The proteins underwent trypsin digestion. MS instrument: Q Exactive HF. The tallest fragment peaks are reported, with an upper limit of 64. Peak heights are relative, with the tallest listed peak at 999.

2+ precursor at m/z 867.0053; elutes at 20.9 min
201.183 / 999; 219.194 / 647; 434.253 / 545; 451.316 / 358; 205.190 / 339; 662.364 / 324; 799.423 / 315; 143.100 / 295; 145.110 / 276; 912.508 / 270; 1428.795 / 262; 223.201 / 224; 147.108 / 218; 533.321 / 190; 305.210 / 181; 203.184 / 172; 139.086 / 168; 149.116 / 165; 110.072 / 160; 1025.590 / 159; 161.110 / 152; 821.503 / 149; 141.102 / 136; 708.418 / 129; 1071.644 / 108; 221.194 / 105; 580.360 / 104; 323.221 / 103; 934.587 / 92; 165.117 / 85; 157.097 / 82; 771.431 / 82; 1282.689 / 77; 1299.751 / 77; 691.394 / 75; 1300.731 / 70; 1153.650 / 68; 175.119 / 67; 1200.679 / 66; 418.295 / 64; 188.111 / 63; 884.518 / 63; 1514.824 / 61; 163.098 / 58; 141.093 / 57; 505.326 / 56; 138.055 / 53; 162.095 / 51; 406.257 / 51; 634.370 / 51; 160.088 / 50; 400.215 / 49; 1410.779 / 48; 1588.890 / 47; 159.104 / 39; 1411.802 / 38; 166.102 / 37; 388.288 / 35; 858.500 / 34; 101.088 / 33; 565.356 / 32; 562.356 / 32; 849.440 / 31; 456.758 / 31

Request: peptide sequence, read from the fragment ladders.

Neutral precursor mass: 1731.996 Da, from m/z 867.0053 at charge 2+.

The y series is read from the C-terminus and starts from water plus a proton (19.018):
y1 451.316: +432.298 = K(+304.21)
y2 580.360: +129.044 = E
y3 708.418: +128.058 = Q
y4 821.503: +113.085 = L/I
y5 934.587: +113.084 = L/I
y6 1071.644: +137.057 = H
y7 1200.679: +129.035 = E
y8 1299.751: +99.072 = V
Spacing between the final y ion and MH+: 433.25 = E with the terminal +304.21

b ions in order from the N-terminus, measured from a proton (1.007):
b1 434.253: +433.246 = E with the terminal +304.21
b2 533.321: +99.068 = V
b3 662.364: +129.043 = E
b4 799.423: +137.059 = H
b5 912.508: +113.085 = L/I
b6 1025.590: +113.082 = L/I
b7 1153.650: +128.060 = Q
b8 1282.689: +129.039 = E
Final b -> MH+ less water: 432.30 = K(+304.21)

The matched sequence, [+304.2054]-EVEHLIQEK[+304.2054], has a theoretical mass of 1731.998 Da. Caveat: nothing in these steps tells L from I.

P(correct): 0.99
What each peak is: Imm-H at 110.072, intact tag at 305.210, b4(2+) at 400.215, a1 at 406.257, b1 at 434.253, y1 at 451.316, b5(2+) at 456.758, a2 at 505.326, b2 at 533.321, y2 at 580.360, a3 at 634.370, b3 at 662.364, y3-NH3 at 691.394, y3 at 708.418, a4 at 771.431, b4 at 799.423, y4 at 821.503, a5 at 884.518, b5 at 912.508, y5 at 934.587, b6 at 1025.590, y6 at 1071.644, b7 at 1153.650, y7 at 1200.679, b8 at 1282.689, y8 at 1299.751